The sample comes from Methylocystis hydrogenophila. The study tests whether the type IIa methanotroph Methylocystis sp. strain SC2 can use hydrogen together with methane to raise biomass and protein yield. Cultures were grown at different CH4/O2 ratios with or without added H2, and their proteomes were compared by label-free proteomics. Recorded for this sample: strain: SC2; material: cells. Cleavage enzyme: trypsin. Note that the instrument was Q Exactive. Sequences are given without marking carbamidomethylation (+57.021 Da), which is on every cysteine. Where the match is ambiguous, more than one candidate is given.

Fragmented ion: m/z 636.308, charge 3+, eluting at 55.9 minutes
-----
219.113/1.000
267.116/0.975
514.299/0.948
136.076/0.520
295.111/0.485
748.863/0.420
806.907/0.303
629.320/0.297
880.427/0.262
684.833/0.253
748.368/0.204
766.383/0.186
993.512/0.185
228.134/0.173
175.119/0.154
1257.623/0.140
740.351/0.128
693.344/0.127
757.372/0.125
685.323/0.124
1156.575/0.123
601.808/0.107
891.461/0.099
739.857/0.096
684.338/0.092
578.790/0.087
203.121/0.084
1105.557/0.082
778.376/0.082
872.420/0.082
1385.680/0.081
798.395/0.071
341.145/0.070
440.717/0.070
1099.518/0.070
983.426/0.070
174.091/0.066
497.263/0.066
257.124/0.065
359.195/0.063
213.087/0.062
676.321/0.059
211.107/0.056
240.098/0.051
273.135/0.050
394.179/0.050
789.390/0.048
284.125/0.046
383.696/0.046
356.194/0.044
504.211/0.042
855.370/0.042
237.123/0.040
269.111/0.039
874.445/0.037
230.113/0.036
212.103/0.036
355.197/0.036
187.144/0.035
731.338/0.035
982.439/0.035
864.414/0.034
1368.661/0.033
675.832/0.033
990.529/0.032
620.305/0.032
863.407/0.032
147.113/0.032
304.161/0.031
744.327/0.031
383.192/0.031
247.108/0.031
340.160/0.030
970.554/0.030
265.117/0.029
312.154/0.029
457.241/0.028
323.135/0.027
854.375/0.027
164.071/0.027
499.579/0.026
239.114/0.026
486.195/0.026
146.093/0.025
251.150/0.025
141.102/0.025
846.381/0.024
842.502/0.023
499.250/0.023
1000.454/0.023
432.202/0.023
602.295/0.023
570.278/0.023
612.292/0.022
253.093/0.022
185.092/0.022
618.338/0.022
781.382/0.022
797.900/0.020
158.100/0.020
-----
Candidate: YMVQQTYLNHDPIER (0.99)
PTMs: none | Formula: C84H127N23O26S | Calculated mass: 1905.9043 Da | Bond coverage: 13 of 14 | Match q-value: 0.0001 | Neutral mass: 1905.902 Da | Residues whose order the peaks leave open: P12-I13
Fragment assignments: 175.119: y1; 304.161: y2; 514.299: y4; 629.320: y5; 766.383: y6; 383.696: y6^2; 880.427: y7; 440.717: y7^2; 993.512: y8; 497.263: y8^2; 1156.575: y9; 578.790: y9^2; 1257.623: y10; 1385.680: y11; 693.344: y11^2; 757.372: y12^2; 806.907: y13^2; 872.420: y14^2; 295.111: b2; 394.179: b3; 748.368: y6-H2O; 863.407: y7-NH3; 432.202: y7-NH3^2; 570.278: y9-NH3^2; 620.305: y10-H2O^2; 1368.661: y11-NH3; 684.338: y11-H2O^2; 684.833: y11-NH3^2; 748.863: y12-NH3^2; 797.900: y13-H2O^2; 798.395: y13-NH3^2; 267.116: a2; 185.092: internal DP-CO; 212.103: internal QT-H2O; 213.087: internal DP; 228.134: internal VQ; 230.113: internal QT; 237.123: internal TY-CO; 247.108: internal TY-H2O; 253.093: internal HD; 257.124: internal QQ; 265.117: internal TY; 356.194: internal VQQ; 457.241: internal VQQT; 136.076: imm(Y); 864.414: y7-NH3 isotope